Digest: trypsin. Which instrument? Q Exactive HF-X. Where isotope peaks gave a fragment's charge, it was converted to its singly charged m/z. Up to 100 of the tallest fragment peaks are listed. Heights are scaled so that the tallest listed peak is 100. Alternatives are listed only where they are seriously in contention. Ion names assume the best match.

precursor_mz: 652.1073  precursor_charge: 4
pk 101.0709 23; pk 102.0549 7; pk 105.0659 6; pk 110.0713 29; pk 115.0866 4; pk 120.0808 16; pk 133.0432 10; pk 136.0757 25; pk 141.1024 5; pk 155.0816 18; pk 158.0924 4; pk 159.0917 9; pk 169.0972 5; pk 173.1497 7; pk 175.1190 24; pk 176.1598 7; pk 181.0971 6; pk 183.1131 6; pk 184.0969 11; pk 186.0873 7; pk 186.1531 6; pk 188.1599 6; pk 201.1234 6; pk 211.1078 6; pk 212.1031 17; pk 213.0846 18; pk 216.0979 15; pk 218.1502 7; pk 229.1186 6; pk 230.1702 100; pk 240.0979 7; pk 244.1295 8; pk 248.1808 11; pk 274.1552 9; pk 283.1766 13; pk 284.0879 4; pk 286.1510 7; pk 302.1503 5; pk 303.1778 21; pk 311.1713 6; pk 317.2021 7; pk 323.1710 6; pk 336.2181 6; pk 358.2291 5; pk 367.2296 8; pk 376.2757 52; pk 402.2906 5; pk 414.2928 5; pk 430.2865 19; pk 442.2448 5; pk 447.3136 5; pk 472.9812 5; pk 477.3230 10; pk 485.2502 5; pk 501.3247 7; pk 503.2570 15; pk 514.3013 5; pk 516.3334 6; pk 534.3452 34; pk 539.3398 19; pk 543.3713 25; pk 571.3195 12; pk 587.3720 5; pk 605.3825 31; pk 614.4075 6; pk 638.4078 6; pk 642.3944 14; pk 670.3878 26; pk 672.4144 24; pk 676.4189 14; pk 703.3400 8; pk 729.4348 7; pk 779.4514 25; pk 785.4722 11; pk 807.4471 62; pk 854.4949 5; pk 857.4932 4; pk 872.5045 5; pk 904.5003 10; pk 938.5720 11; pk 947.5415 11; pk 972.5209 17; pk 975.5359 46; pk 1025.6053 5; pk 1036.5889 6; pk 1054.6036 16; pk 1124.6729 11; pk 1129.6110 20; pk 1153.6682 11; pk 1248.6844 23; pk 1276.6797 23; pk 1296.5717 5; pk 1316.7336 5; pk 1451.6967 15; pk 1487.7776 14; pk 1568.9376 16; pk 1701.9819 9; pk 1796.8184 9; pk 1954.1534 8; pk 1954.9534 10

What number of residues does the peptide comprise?
22 residues long.

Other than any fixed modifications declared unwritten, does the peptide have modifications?
Yes, list a TMT 6/10/11-plex tag on the N-terminus and a TMT 6/10/11-plex tag on K22.

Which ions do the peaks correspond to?
376.28: y_1, 477.32: y_2, 534.35: y_3, 605.38: y_4, 676.42: y_5, 367.23: b_1, 514.30: b_2, 571.32: b_3, 670.39: b_4, 807.45: b_5, 904.50: b_6, 975.54: b_7, 1129.61: b_9, 1276.68: b_10, 1487.78: b_13, 516.33: y_3-H2O, 587.37: y_4-H2O, 642.39: a_4, 779.45: a_5, 947.54: a_7, 1248.68: a_10, 212.10: PGG internal, 244.13: GVS internal, 302.15: PGF internal, 311.17: PGGV internal, 323.17: PAPG internal, 101.07: immonium Q, 110.07: immonium H, 120.08: immonium F, 230.17: tag ion

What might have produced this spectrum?
(+229.16)-HFGVHPAPGFPGGVSQQAAGTK(+229.16)
How sure: almost certain, 99%

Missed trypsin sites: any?
None present.

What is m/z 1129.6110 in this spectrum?
The ion at m/z 1129.6110 is b_9, corresponding to the first 9 residues (HFGVHPAPG), charge 1+.

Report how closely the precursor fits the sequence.
We calculate m/z 652.1064, so the error is +1.3 ppm.